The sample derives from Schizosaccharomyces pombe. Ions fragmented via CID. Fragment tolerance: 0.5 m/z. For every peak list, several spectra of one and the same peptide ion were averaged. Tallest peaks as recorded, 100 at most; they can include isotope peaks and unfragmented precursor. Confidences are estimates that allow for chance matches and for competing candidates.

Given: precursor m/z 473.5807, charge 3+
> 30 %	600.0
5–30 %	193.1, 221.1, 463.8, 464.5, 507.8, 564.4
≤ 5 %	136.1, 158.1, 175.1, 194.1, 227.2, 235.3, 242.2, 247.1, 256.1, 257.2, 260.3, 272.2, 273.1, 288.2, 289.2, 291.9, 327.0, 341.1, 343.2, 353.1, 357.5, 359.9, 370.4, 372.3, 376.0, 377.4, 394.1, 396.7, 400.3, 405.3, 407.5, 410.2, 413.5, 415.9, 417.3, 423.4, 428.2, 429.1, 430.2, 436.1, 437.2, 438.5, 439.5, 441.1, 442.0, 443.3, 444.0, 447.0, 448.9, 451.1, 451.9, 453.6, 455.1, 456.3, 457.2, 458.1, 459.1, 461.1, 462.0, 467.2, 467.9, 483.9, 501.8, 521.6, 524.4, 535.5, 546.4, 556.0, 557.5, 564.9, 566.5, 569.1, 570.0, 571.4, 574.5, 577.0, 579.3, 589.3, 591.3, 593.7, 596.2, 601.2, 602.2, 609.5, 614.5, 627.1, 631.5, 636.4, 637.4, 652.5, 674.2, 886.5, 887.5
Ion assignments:
| m/z | ion |
|---|---|
| 507.8 | y8^2 |
| 564.4 | y9^2 |
| 600.0 | y10^2 |
| 221.1 | b2 |
| 193.1 | a2 |
Top candidate: GYALKPNEEELR
Confidence: 0.99
Runners-up: n/a
Modifications: none
Chemical formula: C62H99N17O21
Calculated monoisotopic mass: 1417.7201 Da
Intensity explained: 55%
Cleavages seen: 3 of 11
Protein match: Nucleoporin nup44 (nup44, O42963)
Protein positions: 294-305
Order taken from the database: G1-Y2, K5-R12